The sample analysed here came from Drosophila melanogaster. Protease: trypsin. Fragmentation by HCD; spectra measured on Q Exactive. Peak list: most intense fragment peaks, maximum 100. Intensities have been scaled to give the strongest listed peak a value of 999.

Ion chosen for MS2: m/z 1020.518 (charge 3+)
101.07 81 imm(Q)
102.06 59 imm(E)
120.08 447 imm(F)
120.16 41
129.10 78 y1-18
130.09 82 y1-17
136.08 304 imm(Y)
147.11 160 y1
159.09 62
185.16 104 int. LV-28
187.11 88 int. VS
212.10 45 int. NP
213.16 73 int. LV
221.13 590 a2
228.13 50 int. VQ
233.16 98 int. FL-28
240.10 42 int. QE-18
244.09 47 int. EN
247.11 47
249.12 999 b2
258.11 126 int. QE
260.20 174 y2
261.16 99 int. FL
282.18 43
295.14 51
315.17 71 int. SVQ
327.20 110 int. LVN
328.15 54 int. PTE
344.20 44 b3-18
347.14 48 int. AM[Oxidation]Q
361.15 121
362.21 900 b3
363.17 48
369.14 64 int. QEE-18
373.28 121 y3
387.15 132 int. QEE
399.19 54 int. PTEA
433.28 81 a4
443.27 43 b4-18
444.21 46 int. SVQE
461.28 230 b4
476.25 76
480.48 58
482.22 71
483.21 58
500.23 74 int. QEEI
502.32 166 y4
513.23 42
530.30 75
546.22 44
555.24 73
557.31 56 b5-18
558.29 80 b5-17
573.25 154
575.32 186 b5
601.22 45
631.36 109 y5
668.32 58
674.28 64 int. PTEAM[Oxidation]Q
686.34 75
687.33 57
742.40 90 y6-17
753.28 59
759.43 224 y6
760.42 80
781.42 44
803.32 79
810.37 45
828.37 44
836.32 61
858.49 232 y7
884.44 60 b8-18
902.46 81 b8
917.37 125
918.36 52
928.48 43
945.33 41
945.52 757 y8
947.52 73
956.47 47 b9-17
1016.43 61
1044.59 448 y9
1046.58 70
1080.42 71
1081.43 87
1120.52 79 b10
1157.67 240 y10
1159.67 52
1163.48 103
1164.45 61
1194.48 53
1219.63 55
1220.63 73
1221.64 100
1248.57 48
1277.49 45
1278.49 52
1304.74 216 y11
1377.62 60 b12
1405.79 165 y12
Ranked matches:
- TFLVNPTEAM[Oxidation]QENYTFLVSVQEEILK, 0.99
PTMs: oxidation on M10; Formula: C138H215N31O45S; Calculated mass: 3058.5209 Da; Explained intensity: 76%; Bond coverage: 19 of 25; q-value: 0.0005; Organism: Drosophila melanogaster; Precursor neutral mass: 3058.532 Da; Order not fixed by the main ion series: T1-F2, P6-E8, A9-M10, Q11-E12, N13-Y14